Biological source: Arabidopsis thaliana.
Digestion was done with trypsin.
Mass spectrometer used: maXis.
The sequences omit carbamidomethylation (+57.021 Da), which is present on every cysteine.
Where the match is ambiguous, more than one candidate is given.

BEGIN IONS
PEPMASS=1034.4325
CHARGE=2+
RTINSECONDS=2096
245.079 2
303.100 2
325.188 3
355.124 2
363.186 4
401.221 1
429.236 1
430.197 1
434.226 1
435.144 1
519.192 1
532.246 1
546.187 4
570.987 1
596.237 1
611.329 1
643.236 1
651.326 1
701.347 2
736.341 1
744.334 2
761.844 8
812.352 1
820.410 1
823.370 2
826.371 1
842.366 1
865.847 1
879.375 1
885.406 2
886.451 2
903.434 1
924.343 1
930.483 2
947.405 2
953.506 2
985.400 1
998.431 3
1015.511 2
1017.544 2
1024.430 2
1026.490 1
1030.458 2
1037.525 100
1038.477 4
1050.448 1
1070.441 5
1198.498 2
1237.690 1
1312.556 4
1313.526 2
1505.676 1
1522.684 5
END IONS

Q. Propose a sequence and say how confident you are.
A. (+42.01)-MEDQPINQCSSSTNASEK
Reliability: 0.99

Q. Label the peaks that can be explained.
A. 363.186 = y3 | 434.226 = y4 | 736.341 = y7 | 823.370 = y8 | 1070.441 = y10 | 1198.498 = y11 | 1312.556 = y12 | 1522.684 = y14 | 761.844 = y14^2+ | 303.100 = b2 | 546.187 = b4 | 643.236 = b5 | 998.431 = b8 | 1505.676 = y14-17 | 325.188 = internal-PIN

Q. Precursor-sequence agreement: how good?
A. The computed m/z is 1034.4333; the error is therefore -0.8 ppm.

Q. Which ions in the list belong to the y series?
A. y3, y4, y7, y8, y10, y11, y12 and y14.

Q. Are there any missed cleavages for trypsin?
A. It has none.

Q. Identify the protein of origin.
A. Ubiquitin-like domain-containing protein (Q9FH07), residues 24 to 41 (not unique: other genes encoding it, 4).